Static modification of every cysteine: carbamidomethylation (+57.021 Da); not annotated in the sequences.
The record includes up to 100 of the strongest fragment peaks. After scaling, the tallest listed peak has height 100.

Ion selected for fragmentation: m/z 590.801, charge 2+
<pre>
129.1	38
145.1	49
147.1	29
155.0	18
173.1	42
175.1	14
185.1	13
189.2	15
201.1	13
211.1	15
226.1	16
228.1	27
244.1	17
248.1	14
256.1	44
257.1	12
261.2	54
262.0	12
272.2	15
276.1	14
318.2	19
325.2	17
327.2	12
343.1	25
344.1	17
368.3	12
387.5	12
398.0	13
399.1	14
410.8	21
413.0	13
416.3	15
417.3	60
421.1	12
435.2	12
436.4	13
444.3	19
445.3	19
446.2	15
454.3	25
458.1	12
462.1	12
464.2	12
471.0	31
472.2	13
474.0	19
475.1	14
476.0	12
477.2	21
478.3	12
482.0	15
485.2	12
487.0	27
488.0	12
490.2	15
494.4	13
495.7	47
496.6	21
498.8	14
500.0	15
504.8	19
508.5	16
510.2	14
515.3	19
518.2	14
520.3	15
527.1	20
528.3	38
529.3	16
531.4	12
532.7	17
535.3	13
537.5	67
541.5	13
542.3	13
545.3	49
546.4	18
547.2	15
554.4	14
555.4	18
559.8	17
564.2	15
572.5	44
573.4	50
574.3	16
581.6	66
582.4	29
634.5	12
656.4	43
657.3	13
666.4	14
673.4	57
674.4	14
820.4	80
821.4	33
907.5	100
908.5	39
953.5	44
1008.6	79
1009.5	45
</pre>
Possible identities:
  ATTSFQQGVNK (prob. 0.99)
Modifications: none; Chemical formula: C50H81N15O18; Calculated monoisotopic mass: 1179.5884 Da; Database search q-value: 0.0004; Neutral mass: 1179.587 Da; Order not fixed by the main ion series: G8-V9
Identified fragments:
147.1,y1
261.2,y2
417.3,y4
545.3,y5
673.4,y6
820.4,y7
410.8,y7++
907.5,y8
1008.6,y9
504.8,y9++
555.4,y10++
173.1,b2
129.1,y1-H2O
244.1,y2-NH3
155.0,b2-H2O
256.1,b3-H2O
343.1,b4-H2O
145.1,a2
581.6,precursor-H2O++
546.4,y5 M+1
674.4,y6 M+1
908.5,y8 M+1
1009.5,y9 M+1

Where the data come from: Peptides were produced with trypsin as the protease. Instrument and fragmentation method: Orbitrap Fusion, HCD. Expect fragment mass errors of up to 0.5 m/z.